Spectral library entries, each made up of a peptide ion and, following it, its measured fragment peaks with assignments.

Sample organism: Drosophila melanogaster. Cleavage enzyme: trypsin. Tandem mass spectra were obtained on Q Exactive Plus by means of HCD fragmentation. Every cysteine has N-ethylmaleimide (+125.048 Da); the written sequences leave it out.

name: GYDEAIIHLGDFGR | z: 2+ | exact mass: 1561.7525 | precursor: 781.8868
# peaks
110.072 (16%) immonium H,
120.081 (31%) immonium F,
129.103 (18%),
136.076 (31%) immonium Y,
137.117 (48%),
155.127 (11%),
175.119 (13%) y1,
185.128 (11%) internal AI,
185.165 (20%),
193.098 (19%) a2,
207.113 (10%),
213.160 (24%),
221.092 (10%) b2,
245.077 (13%) internal DE,
316.114 (21%) internal DEA,
336.119 (21%) b3,
379.209 (51%) y3,
401.204 (14%) y7^2,
465.162 (10%) b4,
536.200 (32%) b5,
549.807 (10%) y10^2,
551.258 (42%) y5,
614.329 (16%) y11^2,
649.284 (27%) b6,
664.342 (38%) y6,
671.842 (14%) y12^2,
676.860 (10%),
783.930 (12%),
801.401 (100%) y7,
899.426 (16%) b8,
914.486 (78%) y8,
920.176 (29%),
920.510 (32%),
920.843 (19%),
1012.512 (16%) b9,
1027.569 (29%) y9,
1098.607 (17%) y10,
1126.543 (11%),
1184.559 (14%) b11,
1352.714 (12%)
How sure: high

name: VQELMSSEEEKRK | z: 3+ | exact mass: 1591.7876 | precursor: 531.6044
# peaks
110.072 (6%),
117.103 (23%),
129.102 (15%) y1-18,
130.087 (5%) y1-17,
137.117 (11%),
147.113 (10%) y1,
155.118 (9%),
175.119 (5%),
185.128 (7%),
194.081 (5%),
200.140 (5%) a2,
211.108 (20%) b2-17,
215.139 (9%) internal EL-28,
228.135 (34%) b2,
243.134 (9%) internal EL,
244.166 (18%),
255.145 (5%),
314.170 (11%),
357.178 (9%) b3,
431.309 (5%) y3,
437.260 (6%),
492.578 (19%),
496.755 (16%) y8^2,
508.758 (11%),
512.758 (5%),
521.763 (12%),
522.274 (8%),
522.782 (6%),
562.275 (28%) y9^2,
618.817 (28%) y10^2,
674.333 (29%) y11-18^2,
683.338 (100%) y11^2,
738.363 (7%) y12-18^2,
738.855 (41%) y12-17^2,
747.367 (22%) y12^2,
774.298 (5%),
819.357 (9%),
905.469 (6%) y7,
992.501 (13%) y8,
1123.543 (6%) y9
How sure: high

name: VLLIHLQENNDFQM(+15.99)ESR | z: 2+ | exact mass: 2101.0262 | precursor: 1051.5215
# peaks
175.119 (15%) y1,
213.160 (19%) b2,
221.093 (9%),
244.166 (9%),
251.150 (15%) internal IH,
262.151 (8%) y2,
326.244 (32%) b3,
443.234 (10%),
548.392 (16%) a5,
576.388 (43%) b5,
626.307 (8%),
689.473 (28%) b6,
800.360 (11%) y13-64^2,
813.354 (13%) y6,
817.528 (11%) b7,
832.357 (34%) y13^2,
883.981 (11%),
888.904 (19%) y14^2,
945.445 (13%) y15^2,
946.573 (9%) b8,
955.483 (11%),
1011.009 (16%),
1019.522 (100%) p-64^2,
1023.585 (15%),
1033.497 (9%),
1033.601 (9%),
1042.515 (24%) p-18^2,
1043.013 (40%) p-17^2,
1143.519 (8%),
1156.461 (10%) y9,
1263.629 (10%),
1285.506 (11%) y10,
1289.684 (15%) b11,
1375.693 (31%),
1383.704 (23%),
1413.569 (26%) y11,
1462.660 (11%) y12-64,
1526.651 (25%) y12,
1599.715 (10%) y13-64,
1663.712 (24%) y13
How sure: high

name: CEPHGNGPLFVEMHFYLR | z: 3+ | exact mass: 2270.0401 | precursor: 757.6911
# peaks
159.092 (29%),
173.129 (35%),
175.119 (46%) y1,
183.150 (31%) internal PL-28,
185.128 (24%),
187.144 (30%),
197.165 (42%),
201.124 (35%) internal VE-28,
211.144 (24%) internal PL,
215.140 (54%),
227.176 (24%),
228.135 (56%),
229.119 (25%) internal VE,
233.132 (26%),
235.108 (27%),
243.134 (54%),
299.062 (43%),
312.193 (33%),
340.187 (24%),
341.219 (44%),
368.202 (28%) y5^2,
425.277 (34%),
589.256 (25%) b10^2,
598.337 (57%) y4,
704.344 (32%),
735.397 (100%) y5,
752.020 (27%) p-17^3,
820.305 (36%) b7,
831.459 (26%),
840.427 (26%) y14^2,
866.436 (59%) y6,
907.946 (26%),
977.495 (35%),
995.476 (84%) y7,
1008.547 (37%),
1030.443 (99%) b9,
1088.546 (40%),
1094.545 (46%) y8,
1177.509 (50%) b10,
1241.617 (24%) y9
How sure: high

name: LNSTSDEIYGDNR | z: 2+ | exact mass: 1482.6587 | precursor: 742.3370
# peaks
110.072 (8%),
129.102 (11%),
136.076 (22%) immonium Y,
137.117 (9%),
173.129 (15%),
175.119 (9%) y1,
183.113 (25%),
200.140 (12%) a2,
202.082 (11%) internal NS,
211.108 (25%) b2-17,
228.135 (75%) b2,
249.160 (23%),
289.162 (55%) y2,
297.156 (10%) b3-18,
299.062 (35%),
315.167 (20%) b3,
357.250 (48%),
359.029 (15%),
381.250 (9%),
398.204 (11%) b4-18,
461.211 (59%) y4,
610.763 (15%),
624.274 (100%) y5,
628.290 (14%),
705.394 (9%),
708.671 (13%),
709.006 (16%),
709.336 (10%),
723.405 (28%),
724.331 (8%),
733.333 (10%) p-18^2,
733.829 (10%) p-17^2,
737.359 (38%) y6,
866.401 (29%) y7,
981.428 (41%) y8,
1068.460 (76%) y9,
1169.508 (38%) y10,
1207.490 (17%),
1256.541 (77%) y11,
1370.588 (8%) y12
How sure: high